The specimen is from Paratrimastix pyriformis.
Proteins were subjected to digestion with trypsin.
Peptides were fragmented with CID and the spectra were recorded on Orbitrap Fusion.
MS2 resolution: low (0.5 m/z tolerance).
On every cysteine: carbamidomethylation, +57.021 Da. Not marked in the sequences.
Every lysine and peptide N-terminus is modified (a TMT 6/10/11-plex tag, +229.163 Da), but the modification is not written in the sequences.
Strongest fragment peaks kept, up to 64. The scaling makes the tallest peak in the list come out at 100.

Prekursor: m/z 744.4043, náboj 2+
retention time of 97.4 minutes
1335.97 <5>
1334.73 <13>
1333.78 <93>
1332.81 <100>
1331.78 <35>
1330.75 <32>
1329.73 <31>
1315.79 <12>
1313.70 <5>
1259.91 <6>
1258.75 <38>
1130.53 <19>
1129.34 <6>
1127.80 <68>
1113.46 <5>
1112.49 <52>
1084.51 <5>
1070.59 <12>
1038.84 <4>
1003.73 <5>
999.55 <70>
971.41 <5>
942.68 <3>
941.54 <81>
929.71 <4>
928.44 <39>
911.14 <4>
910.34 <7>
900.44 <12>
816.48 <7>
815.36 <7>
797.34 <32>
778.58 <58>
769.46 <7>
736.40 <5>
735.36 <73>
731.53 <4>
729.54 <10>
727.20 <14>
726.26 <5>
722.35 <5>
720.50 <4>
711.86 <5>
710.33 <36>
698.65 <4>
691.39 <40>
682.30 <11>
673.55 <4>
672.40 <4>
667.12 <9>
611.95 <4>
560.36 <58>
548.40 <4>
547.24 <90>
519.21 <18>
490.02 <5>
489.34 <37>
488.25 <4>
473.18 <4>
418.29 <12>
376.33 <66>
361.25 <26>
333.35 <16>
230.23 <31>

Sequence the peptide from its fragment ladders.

The neutral mass of the precursor (m/z 744.4043, 2+) is 1486.794 Da.

The y ladder begins at 19.018 (water plus a proton) and is read from the C-terminus:
y1 376.33: +357.31 = K(+229.16)
y2 489.34: +113.01 = L/I
y3 560.36: +71.02 = A
y4 691.39: +131.03 = M
y5 778.58: +87.19 = S
y6 941.54: +162.96 = Y
y7 1070.59: +129.05 = E
From: last y ion; to: whole peptide (MH+); difference: 417.21 = a gap that fits G + M, or S + T, after taking off the terminal +229.16 (order open)

Reading the b ions from the N-terminus, with a proton (1.007) as the start:
b1 361.25: +360.24 = M with the terminal +229.16
b2 418.29: +57.04 = G
b3 547.24: +128.95 = E
b4 710.33: +163.09 = Y
b5 797.34: +87.01 = S
b6 928.44: +131.10 = M
b7 999.55: +71.11 = A
b8 1112.49: +112.94 = L/I
From the last b ion up to MH+ less water: 357.30 = K(+229.16)

The matching peptide is MGEYSMALK; 1486.793 Da is its calculated mass. Telling L from I takes more than these masses.

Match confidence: 99%
Annotation:
547.24  b3
941.54  y6
735.36  precursor-H2O(2+)
999.55  b7
376.33  y1
560.36  y3
778.58  y5
1112.49  b8
691.39  y4
928.44  b6
489.34  y2
710.33  b4
797.34  b5
361.25  b1
519.21  a3
333.35  a1
418.29  b2
1070.59  y7
900.44  a6
682.30  a4
910.34  b6-H2O
769.46  a5
971.41  a7
1084.51  a8
1113.46  b8+i
548.40  b3+i
911.14  b6-H2O+i
942.68  y6+i